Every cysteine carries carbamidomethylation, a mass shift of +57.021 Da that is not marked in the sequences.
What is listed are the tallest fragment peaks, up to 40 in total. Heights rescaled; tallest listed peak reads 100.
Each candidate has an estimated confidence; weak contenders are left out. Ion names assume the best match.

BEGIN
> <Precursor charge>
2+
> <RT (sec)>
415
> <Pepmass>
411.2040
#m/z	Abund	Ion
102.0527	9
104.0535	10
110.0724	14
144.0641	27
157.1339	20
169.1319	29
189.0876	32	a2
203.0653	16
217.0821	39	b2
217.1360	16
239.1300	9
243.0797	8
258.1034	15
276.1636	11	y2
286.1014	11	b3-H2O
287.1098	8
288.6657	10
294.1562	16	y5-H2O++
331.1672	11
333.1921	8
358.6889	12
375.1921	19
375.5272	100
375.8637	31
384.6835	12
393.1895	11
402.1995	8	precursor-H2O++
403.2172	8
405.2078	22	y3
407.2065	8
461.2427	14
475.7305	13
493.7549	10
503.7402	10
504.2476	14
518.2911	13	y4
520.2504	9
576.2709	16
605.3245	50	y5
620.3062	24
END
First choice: DTSLETR (almost certain)
Modified residues: none
Elemental formula: C32H56N10O15
Precursor error: +1.0 ppm
Bonds covered: 4 of 6
Protein match: Bifunctional purine biosynthesis protein ATIC (ATIC, P31939)
Order taken from the database: D1-T2, T6-R7

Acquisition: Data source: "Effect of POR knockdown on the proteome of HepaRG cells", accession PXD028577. Origin (species): Homo sapiens. Proteolysis was carried out with trypsin. Mass spectrometer used: 6550 iFunnel Q-TOF LC/MS.